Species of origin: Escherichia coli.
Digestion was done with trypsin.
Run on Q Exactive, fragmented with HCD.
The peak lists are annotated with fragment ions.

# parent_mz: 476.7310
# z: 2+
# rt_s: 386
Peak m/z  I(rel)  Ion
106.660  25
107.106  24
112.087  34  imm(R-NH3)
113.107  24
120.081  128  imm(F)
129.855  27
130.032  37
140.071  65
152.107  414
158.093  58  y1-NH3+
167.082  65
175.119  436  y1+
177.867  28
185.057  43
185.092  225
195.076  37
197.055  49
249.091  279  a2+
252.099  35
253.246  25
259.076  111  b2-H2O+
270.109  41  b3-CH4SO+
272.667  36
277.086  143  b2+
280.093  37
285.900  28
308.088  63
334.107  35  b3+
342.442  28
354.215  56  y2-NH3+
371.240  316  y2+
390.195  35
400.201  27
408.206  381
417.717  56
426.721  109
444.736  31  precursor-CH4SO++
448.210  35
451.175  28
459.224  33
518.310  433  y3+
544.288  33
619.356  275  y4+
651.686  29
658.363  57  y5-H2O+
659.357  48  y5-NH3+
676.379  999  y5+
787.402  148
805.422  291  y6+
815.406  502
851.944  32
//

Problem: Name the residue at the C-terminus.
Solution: Arginine, symbol R.

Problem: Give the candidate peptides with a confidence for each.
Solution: M(+15.99)EGTFK(+68.03)R (prob. 99%)